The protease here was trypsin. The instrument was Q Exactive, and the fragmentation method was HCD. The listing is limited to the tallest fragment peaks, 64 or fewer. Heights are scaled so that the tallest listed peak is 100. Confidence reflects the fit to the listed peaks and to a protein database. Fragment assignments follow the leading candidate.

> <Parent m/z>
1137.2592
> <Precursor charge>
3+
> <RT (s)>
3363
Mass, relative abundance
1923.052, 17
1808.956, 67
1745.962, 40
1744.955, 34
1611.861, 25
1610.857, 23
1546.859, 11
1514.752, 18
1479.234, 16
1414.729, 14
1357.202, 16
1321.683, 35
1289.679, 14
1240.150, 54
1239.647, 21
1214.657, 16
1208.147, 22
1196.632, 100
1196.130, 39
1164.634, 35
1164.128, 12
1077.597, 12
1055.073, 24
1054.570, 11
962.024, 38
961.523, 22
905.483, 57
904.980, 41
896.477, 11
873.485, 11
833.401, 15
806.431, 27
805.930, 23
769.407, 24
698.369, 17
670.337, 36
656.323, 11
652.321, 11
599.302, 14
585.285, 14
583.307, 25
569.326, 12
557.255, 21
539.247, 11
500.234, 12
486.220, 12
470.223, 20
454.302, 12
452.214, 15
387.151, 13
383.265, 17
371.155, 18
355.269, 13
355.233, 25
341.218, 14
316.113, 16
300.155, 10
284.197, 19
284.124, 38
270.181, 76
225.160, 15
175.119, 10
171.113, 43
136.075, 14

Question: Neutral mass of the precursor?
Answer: 3408.756 Da [(m/z − 1.00728) × 3].

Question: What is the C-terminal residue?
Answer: Arginine (R).

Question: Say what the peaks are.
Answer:
- 175.12: y1
- 1077.60: y9
- 1214.66: y10
- 1414.73: y12
- 1610.86: y14
- 805.93: y14^2
- 1808.96: y16
- 904.98: y16^2
- 961.52: y17^2
- 1054.57: y19^2
- 1196.13: y22^2
- 1239.65: y23^2
- 171.11: b2
- 270.18: b3
- 383.27: b4
- 454.30: b5
- 569.33: b6
- 698.37: b7
- 769.41: b8
- 1546.86: y14-CH4SO
- 1744.96: y16-CH4SO
- 1164.13: y22-CH4SO^2
- 355.27: a4
- 284.12: int(PAD)
- 284.20: int(AVI)
- 300.16: int(IAD)
- 316.11: int(ADE)
- 355.23: int(AVIA)
- 371.16: int(SPAD)
- 387.15: int(ADEA)
- 470.22: int(PADSV)
- 583.31: int(PADSVL)
- 136.08: imm Y
- 806.43: y14^2 iso1
- 905.48: y16^2 iso1
- 962.02: y17^2 iso1
- 1055.07: y19^2 iso1
- 1196.63: y22^2 iso1
- 1240.15: y23^2 iso1
- 1611.86: y14 iso1
- 1745.96: y16-CH4SO iso1

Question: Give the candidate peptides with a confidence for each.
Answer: VAVIADEAYSPADSVLPTPVAEHSLELM(ox)LLSR
How sure: confident

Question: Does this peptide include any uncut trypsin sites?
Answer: Count: 0.

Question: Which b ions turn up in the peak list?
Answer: b2, b3, b4, b5, b6, b7 and b8.

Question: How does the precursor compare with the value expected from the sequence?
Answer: That is an error of +2.1 ppm, since the calculated m/z is 1137.2568.

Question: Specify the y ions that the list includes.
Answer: y1, y9, y10, y12, y14, y16, y17, y19, y22 and y23.